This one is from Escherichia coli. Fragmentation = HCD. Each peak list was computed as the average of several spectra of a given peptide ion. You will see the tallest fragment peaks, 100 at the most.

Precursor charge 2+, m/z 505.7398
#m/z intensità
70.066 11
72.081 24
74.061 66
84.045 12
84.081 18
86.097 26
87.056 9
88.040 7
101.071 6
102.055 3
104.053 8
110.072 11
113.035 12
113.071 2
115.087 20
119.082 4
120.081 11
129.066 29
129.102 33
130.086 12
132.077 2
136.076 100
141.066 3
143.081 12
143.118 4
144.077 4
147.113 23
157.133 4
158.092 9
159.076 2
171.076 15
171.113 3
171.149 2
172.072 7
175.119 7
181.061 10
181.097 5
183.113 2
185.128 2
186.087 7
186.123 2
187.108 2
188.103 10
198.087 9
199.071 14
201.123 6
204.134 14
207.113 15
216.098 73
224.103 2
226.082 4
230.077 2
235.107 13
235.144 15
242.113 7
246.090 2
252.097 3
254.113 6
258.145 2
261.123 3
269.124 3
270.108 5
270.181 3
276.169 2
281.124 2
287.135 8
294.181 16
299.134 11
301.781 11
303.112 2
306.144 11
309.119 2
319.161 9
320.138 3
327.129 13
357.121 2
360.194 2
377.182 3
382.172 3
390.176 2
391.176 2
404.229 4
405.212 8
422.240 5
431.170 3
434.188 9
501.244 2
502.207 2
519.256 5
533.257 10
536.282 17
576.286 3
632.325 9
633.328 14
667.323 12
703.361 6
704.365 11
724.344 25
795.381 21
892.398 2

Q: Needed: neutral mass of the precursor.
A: From (m/z − 1.00728) × 2 we get 1009.465 Da.

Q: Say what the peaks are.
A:
a1	74.061
imm Q-NH3	84.045
imm K-NH3	84.081
imm N	87.056
imm Q	101.071
imm M	104.053
imm F	120.081
y1-H2O	129.102
y1-NH3	130.086
y1	147.113
a2	188.103
b2-H2O	198.087
b2-NH3	199.071
b2	216.098
b3-H2O	269.124
b3-NH3	270.108
y2-H2O	276.169
b3	287.135
y2	294.181
int. GMN	303.112
b4-NH3	327.129
int. NQF	390.176
y3-H2O	404.229
y3-NH3	405.212
y3	422.240
int. GMNQ	431.170
y4-NH3	519.256
y4	536.282
y5	667.323
y6	724.344
y7	795.381
y8-NH3	892.398

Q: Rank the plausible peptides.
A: TNAGMNQFK
Certainty: 0.99
Other possibilities: nothing close

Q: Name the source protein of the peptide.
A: Alanine--tRNA ligase (alaS, P00957), residues 40 to 48.